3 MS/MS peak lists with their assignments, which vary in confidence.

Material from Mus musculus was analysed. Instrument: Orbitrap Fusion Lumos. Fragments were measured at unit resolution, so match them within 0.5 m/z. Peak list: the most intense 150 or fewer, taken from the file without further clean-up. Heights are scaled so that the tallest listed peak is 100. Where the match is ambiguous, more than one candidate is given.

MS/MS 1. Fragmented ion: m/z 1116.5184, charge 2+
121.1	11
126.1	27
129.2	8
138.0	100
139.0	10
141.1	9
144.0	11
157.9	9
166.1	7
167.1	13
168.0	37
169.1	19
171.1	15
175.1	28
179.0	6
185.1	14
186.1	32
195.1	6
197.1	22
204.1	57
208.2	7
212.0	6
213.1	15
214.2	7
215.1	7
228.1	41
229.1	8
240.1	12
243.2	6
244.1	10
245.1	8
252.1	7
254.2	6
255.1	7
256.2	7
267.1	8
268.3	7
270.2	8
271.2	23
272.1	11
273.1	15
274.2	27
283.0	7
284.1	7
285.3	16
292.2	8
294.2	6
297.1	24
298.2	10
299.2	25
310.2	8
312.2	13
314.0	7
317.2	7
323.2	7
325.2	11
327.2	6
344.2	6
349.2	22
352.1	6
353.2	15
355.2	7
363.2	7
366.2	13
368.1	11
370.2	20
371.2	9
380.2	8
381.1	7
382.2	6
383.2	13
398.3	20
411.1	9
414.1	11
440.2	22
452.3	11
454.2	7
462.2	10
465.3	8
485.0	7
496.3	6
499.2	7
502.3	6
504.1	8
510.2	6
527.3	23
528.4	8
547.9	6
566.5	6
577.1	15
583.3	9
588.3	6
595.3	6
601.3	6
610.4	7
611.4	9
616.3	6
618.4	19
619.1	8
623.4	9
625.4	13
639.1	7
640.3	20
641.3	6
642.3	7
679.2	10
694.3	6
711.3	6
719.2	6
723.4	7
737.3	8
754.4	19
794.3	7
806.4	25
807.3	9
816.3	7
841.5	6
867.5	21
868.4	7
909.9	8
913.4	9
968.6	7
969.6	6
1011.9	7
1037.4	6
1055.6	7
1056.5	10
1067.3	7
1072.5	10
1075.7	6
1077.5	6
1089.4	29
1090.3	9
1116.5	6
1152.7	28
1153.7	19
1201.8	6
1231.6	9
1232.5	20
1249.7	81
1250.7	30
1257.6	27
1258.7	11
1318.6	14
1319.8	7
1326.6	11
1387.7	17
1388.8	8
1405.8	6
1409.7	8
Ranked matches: {"LGGAVEDSSS[+79.9663]PPSTLNLSGAHR": 0.90}
Fragment matches:
  175.1 y1
  312.2 y2
  383.2 y3
  440.2 y4
  640.3 y6
  754.4 y7
  867.5 y8
  968.6 y9
  1055.6 y10
  1152.7 y11
  1249.7 y12
  625.4 y12^2+
  171.1 b2
  228.1 b3
  299.2 b4
  398.3 b5
  642.3 b7
  816.3 b9
  294.2 y2-H2O
  366.2 y3-NH3
  623.4 y6-NH3
  737.3 y7-NH3
  1318.6 y13-H3PO4
  1405.8 y14-H3PO4
  380.2 b5-H2O
  711.3 b8-H2O
  271.2 a4
  370.2 a5
  527.3 y5 or b6
  641.3 y6 iso1
  868.4 y8 iso1
  1153.7 y11 iso1
  1250.7 y12 iso1
  1319.8 y13-H3PO4 iso1

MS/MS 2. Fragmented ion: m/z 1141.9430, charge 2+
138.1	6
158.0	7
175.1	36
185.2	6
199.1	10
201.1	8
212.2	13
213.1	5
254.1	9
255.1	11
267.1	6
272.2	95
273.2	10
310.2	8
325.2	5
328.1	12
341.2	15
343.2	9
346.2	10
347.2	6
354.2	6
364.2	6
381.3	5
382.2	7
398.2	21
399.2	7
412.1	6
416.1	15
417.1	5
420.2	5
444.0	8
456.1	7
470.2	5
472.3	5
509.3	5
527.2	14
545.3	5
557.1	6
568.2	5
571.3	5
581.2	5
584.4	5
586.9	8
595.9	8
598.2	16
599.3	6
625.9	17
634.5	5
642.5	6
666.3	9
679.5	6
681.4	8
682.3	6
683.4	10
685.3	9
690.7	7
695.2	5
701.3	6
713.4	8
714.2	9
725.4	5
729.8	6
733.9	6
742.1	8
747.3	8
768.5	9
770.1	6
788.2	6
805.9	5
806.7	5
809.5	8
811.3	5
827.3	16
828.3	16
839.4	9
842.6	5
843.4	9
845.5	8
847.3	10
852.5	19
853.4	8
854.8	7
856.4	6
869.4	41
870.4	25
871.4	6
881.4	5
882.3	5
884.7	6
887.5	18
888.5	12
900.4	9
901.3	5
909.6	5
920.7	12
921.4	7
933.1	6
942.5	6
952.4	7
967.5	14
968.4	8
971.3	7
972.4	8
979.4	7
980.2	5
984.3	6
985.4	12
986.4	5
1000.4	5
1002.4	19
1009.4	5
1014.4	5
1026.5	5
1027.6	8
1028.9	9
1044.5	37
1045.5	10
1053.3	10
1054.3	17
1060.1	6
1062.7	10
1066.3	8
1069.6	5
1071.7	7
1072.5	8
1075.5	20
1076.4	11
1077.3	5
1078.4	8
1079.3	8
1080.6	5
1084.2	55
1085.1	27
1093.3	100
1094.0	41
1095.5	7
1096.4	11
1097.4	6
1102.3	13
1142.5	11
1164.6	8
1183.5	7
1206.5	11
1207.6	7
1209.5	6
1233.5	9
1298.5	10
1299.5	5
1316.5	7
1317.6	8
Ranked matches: {"ESEAGTGSSEHEDGEREGS[+79.9663]PR": 0.95}
Fragment matches:
  175.1 y1
  272.2 y2
  967.5 y8
  346.2 b3
  1072.5 b11
  1316.5 b13
  255.1 y2-NH3
  341.2 y3-H3PO4
  398.2 y4-H3PO4
  527.2 y5-H3PO4
  683.4 y6-H3PO4
  869.4 y8-H3PO4
  984.3 y9-H3PO4
  625.9 y11-H3PO4^2+
  920.7 y18-H3PO4^2+
  199.1 b2-H2O
  328.1 b3-H2O
  456.1 b5-H2O
  701.3 b8-H2O
  1183.5 b12-H2O
  1298.5 b13-H2O
  1093.3 prec-H3PO4^2+
  870.4 y8-H3PO4 iso1
  968.4 y8 iso1
  1299.5 b13-H2O iso1

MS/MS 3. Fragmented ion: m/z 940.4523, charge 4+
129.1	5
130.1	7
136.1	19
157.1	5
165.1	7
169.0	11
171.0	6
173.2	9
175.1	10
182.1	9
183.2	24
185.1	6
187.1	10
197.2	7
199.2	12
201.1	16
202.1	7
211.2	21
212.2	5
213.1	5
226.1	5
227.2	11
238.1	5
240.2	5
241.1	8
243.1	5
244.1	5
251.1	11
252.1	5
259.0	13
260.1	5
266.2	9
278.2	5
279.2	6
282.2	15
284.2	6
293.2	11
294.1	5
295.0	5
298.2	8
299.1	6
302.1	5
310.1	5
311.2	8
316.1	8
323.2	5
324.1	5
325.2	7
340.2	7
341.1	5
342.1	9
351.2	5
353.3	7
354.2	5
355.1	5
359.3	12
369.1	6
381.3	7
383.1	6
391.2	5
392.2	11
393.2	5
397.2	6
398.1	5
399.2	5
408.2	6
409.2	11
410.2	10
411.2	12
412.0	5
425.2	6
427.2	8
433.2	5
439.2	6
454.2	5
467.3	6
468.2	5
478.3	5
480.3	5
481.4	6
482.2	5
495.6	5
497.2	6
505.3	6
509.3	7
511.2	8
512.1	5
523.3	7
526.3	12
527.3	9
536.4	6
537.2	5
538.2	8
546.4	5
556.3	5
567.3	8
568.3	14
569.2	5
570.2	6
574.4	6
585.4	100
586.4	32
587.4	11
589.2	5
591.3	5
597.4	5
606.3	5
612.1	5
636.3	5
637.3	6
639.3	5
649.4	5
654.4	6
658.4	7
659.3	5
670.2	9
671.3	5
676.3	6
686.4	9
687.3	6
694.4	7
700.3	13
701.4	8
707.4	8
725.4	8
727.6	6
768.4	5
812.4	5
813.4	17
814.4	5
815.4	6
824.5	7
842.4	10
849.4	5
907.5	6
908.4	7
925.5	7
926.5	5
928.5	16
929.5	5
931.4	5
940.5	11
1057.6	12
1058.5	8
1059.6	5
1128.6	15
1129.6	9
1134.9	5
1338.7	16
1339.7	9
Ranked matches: unidentified